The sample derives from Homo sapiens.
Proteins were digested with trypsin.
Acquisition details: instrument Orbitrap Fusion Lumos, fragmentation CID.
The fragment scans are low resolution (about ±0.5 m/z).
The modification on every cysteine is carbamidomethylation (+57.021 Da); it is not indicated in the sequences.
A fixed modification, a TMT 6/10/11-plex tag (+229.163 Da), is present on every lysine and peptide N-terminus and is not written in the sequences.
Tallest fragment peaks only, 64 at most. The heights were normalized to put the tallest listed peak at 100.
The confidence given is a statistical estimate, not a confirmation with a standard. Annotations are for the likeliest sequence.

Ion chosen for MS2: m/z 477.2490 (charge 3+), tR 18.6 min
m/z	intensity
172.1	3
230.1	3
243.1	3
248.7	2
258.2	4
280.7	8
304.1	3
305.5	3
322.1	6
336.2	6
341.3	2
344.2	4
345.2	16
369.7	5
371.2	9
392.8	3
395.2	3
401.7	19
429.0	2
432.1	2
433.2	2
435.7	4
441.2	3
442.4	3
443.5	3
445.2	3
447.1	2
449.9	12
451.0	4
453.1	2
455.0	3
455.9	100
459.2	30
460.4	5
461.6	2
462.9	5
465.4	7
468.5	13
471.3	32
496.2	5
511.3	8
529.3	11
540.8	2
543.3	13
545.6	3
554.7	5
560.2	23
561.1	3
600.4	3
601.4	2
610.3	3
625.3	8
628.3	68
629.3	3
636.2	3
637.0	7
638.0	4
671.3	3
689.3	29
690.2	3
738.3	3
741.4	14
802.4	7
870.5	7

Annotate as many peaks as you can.
y2 +M[Oxidation]R 322.1, y3 +H 459.2, y4 +T 560.2, y4^2 280.7, y5 +E 689.3, y6 +I 802.4, y6^2 401.7, y9^2 +PSV 543.3, b1 +D 345.2, b3 +PS 529.3, b5 +VI 741.4, b5^2 371.2, b6 +E 870.5, b6^2 435.7, b8^2 +TH 554.7, y2-H2O 304.1, y3-H2O 441.2, b3-H2O 511.3, b4 or b9^2 628.3, parent-H2O^3 471.3, y3 13C 460.4, y4 13C 561.1, y5 13C 690.2

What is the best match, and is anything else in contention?
DPSVIETHM[Oxidation]R (0.99)

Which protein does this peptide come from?
Glycoprotein endo-alpha-1,2-mannosidase (MANEA, Q5SRI9), residues 165 to 174.